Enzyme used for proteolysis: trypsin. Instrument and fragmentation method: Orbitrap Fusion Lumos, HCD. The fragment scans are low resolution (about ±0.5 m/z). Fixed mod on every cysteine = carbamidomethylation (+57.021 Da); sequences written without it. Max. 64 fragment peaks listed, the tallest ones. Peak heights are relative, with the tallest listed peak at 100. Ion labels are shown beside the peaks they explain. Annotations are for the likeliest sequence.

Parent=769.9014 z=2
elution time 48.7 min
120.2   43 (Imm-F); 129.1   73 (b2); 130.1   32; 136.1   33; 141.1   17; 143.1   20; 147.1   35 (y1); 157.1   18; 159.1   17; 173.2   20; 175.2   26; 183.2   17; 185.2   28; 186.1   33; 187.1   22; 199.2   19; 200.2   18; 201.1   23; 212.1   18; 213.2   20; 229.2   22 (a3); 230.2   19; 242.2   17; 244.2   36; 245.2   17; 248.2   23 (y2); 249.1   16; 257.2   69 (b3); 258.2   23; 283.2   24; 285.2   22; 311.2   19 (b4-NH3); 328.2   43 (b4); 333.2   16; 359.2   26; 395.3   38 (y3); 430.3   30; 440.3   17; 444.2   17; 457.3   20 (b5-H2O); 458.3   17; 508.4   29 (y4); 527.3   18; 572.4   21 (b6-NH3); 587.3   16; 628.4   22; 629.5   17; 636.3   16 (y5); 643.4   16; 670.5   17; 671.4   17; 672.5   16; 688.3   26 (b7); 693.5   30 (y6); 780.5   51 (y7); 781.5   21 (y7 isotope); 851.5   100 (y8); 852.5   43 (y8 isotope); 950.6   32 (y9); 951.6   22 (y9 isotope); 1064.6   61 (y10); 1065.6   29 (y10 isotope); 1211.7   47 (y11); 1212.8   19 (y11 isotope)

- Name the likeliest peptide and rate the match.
  AGQAFNVASGQLFTK
P(correct): 99%
Not ruled out: none